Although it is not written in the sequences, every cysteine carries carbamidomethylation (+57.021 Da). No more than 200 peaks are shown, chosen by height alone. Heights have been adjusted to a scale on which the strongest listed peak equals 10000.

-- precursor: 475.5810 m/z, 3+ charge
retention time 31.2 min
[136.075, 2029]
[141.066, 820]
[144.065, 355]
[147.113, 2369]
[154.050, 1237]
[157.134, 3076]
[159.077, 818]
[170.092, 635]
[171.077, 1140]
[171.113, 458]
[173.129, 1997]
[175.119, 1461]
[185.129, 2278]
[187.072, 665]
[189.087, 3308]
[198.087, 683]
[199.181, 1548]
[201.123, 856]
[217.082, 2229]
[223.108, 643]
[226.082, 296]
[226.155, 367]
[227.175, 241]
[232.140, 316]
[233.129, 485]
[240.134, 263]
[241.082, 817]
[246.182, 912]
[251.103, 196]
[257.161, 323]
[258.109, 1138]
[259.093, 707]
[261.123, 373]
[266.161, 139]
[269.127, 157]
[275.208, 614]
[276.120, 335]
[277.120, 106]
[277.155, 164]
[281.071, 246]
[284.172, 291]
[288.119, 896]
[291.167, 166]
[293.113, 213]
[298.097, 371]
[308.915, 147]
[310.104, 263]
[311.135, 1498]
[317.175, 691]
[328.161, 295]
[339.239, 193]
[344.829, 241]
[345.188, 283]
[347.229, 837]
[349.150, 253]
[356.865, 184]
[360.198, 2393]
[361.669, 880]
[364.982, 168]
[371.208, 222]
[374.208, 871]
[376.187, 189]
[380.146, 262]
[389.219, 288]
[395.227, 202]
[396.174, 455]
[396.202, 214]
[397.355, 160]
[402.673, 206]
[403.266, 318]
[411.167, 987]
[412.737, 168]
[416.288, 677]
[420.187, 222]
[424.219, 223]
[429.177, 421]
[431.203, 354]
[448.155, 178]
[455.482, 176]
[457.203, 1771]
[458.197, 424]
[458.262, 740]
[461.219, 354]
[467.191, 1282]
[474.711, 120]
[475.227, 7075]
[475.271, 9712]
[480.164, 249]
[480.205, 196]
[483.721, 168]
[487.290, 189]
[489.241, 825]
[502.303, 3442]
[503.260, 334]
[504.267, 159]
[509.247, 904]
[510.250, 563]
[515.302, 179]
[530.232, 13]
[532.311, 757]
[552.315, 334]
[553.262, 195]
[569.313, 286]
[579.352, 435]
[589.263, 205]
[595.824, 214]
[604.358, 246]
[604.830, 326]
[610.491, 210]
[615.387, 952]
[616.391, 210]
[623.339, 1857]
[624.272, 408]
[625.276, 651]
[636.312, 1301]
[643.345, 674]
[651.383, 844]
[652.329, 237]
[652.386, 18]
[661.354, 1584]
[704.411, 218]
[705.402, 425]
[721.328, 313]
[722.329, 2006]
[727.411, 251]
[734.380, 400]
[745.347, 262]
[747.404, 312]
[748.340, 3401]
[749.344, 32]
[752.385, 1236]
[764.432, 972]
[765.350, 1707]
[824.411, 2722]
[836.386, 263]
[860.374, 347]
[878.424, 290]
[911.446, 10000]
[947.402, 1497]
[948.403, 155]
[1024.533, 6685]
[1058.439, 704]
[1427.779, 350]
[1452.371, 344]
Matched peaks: 136.075 Imm-Y | 147.113 y1 | 189.087 a2 | 217.082 b2 | 275.208 y2 | 288.119 b3 | 380.146 internal SYE | 403.266 y3 | 532.311 y4 | 569.313 y9++ | 595.824 y10-H2O++ | 604.830 y10++ | 643.345 y5-H2O | 661.354 y5 | 824.411 y6 | 911.446 y7 | 1024.533 y8
Possible peptides:
1. SEAILSYEEQKK	99%
Modifications: none
Elemental formula: C62H101N15O23
Error: +1.2 ppm
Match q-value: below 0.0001
Observed mass: 1423.721 Da

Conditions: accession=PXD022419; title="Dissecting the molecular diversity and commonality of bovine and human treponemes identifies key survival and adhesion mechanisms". Conditions of this sample: organism: Treponema phagedenis; material: cell pellet. Digest: trypsin. Source instrument: Q Exactive.